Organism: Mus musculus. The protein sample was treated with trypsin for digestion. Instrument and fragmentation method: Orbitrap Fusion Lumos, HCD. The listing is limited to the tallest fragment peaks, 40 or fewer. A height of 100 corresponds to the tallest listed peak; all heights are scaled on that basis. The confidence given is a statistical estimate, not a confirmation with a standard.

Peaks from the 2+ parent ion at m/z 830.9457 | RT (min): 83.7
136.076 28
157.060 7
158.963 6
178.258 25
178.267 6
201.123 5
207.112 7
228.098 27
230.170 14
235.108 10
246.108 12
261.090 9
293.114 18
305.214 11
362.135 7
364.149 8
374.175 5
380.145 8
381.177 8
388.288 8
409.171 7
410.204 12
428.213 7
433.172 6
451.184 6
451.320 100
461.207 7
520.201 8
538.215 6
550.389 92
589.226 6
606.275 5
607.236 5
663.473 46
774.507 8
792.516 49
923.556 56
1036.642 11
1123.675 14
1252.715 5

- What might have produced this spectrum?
  SSAYESLMEIVK[TMTpro] [very high]

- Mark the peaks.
  y1 at 451.32, y2 at 550.39, y5 at 923.56, y4 at 792.52, y3 at 663.47, imm. Y at 136.08, b3-H2O at 228.10, internal YE at 293.11, y7 at 1123.68, b3 at 246.11, y6 at 1036.64, tag ion at 305.21, internal AY at 235.11, internal ME at 261.09, internal YES at 380.15, a4 at 381.18, internal AYE at 364.15, y4-H2O at 774.51, b5-H2O at 520.20, internal ESLM at 461.21, internal AY-CO at 207.11, internal YES-H2O at 362.14, b2-H2O at 157.06, b4 at 409.17, b5 at 538.22, internal SAYE at 451.18, internal SL at 201.12, internal LME at 374.18, b6-H2O at 607.24, y8 at 1252.72